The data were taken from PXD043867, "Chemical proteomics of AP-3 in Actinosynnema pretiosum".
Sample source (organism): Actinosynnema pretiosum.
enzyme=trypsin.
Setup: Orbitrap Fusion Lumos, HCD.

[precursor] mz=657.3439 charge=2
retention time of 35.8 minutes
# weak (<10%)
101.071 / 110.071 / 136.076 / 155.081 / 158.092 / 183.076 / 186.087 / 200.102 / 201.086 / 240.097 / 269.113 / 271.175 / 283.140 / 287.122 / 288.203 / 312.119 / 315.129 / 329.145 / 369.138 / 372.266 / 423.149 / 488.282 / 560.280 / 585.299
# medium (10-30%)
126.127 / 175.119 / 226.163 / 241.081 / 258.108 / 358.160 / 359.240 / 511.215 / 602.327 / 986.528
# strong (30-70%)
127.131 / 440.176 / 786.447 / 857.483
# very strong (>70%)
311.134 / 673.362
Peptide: QAQEAIANEALR (99%)
Monoisotopic mass: 1312.6735 Da | Mass error: -0.2 ppm | Share of listed intensity explained: 75% | Backbone bonds with an ion: 10 of 11 | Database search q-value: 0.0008 | Order not fixed by the main ion series: Q1-A2
Assigned peaks: y1 at 175.119 | y2 at 288.203 | y3 at 359.240 | y4 at 488.282 | y5 at 602.327 | y6 at 673.362 | y7 at 786.447 | y8 at 857.483 | y9 at 986.528 | b2 at 200.102 | y1-NH3 at 158.092 | y2-NH3 at 271.175 | y5-NH3 at 585.299 | b2-NH3 at 183.076 | b3-NH3 at 311.134 | b4-NH3 at 440.176 | b5-NH3 at 511.215 | a1 at 101.071 | int(AN) at 186.087 | int(EA) at 201.086 | int(QE-H2O) at 240.097 | int(QE) at 258.108 | int(ANE) at 315.129 | int(AQE) at 329.145